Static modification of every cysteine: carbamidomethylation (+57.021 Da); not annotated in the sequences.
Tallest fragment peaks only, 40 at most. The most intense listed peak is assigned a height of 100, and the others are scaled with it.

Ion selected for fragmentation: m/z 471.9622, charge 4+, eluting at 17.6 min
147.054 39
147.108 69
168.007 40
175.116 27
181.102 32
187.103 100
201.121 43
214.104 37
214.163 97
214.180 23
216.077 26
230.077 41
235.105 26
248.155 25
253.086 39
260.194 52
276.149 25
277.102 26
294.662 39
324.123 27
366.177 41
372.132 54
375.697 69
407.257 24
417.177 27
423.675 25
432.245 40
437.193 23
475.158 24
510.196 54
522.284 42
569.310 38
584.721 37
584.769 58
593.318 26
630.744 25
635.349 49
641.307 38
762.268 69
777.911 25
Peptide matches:
#1 TNCDLLHDHGEADFLK (90%)
Calculated mass: 1883.8472 Da
Explained intensity: 19%
Bonds covered: 7 of 15
Protein match: Albumin (ALB, P19121)
Protein positions: 418-433
Taxon: Gallus gallus
Order not shown by the fragments: T1-L5, H7-E11
Fragment ions:
mz,ion
147.108,y1
260.194,y2
407.257,y3
522.284,y4
584.769,y10 2+
593.318,y5
641.307,y11 2+

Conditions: Derived from Gallus gallus. Experimental condition: strain: Hy-line Brown; material: serum; heat stress: chronic cyclic 27-35 °C; method: nanoLC-MS/MS Q-TOF positive mode. Proteins were digested with trypsin.